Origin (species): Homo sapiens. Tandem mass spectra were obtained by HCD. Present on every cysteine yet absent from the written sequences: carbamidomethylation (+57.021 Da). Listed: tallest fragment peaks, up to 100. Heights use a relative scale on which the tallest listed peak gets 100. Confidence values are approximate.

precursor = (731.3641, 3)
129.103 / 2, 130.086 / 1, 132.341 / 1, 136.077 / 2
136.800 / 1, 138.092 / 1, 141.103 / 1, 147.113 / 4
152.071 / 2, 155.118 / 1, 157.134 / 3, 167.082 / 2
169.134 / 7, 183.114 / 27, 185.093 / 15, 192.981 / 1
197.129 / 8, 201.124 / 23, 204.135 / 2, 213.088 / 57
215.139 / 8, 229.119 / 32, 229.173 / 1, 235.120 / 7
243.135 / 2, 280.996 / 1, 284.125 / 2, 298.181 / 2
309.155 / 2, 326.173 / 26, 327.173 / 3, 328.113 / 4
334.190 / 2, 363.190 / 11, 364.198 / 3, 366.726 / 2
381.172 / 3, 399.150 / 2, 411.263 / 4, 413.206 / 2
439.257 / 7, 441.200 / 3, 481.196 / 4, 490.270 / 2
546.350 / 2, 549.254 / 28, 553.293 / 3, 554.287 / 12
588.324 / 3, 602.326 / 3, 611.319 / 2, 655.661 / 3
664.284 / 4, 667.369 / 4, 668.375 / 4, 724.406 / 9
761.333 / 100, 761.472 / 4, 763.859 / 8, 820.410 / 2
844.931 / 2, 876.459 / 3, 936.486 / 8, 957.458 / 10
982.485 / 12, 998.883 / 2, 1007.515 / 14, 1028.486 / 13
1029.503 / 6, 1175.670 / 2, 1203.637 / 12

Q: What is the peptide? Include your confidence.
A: LDPDLLERPDAPVPDGESEK
Posterior probability: 99%

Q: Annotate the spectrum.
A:
- 129.103: y1-H2O
- 130.086: y1-NH3
- 147.113: y1
- 169.134: int(PV-CO)
- 185.093: int(DP-CO)
- 197.129: int(PV)
- 201.124: a2
- 213.088: int(DP)
- 215.139: int(LE-CO)
- 229.119: b2
- 243.135: int(LE)
- 284.125: int(PDA)
- 298.181: a3
- 326.173: b3
- 328.113: int(DPD)
- 363.190: y3
- 381.172: y7^2
- 399.150: int(PDGE)
- 413.206: a4
- 439.257: int(PDLL)
- 441.200: b4
- 549.254: y5
- 554.287: b5
- 664.284: y6
- 667.369: b6
- 724.406: int(PDLLER)
- 761.333: y7
- 876.459: y16^2
- 957.458: y9
- 982.485: y18^2
- 1028.486: y10

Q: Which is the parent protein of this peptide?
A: WASH complex subunit 3 (WASHC3, Q9Y3C0), residues 161 to 180.

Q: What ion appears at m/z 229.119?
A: m/z 229.119 is identified as b2, representing the first 2 residues (LD), charge 1+.

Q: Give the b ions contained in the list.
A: b2, b3, b4, b5 and b6.

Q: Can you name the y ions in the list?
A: y1, y3, y5, y6, y7, y9, y10, y16 and y18.